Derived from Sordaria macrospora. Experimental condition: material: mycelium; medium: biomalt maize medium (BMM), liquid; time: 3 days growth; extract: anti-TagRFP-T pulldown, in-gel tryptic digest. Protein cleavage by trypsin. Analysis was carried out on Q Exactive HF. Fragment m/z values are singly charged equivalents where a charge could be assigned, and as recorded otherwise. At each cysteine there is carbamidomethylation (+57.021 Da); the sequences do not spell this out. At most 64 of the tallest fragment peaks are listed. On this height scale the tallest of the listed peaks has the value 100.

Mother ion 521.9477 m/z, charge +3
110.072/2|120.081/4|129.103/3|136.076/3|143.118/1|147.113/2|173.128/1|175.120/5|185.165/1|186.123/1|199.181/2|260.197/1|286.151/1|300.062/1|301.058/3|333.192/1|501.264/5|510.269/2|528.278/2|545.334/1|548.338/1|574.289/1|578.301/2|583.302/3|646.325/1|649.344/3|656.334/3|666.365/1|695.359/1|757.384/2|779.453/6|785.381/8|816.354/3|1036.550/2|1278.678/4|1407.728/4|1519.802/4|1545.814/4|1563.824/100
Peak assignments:
y1: 175.120
y5: 666.365
y6: 779.453
y8: 1036.550
y9++: 583.302
y10: 1278.678
b2: 286.151
b4: 528.278
b5: 656.334
b6: 785.381
b11++: 695.359
y4-NH3: 578.301
y5-NH3: 649.344
y9-H2O++: 574.289
b4-H2O: 510.269
a6: 757.384
p: 1563.824
Imm-Y: 136.076
Call: (+27.99)-TRLEQEIATYRR [medium, 80%] / T(+27.99)RLEQEIATYRR [very low, 5%]
Precursor neutral mass: 1562.821 Da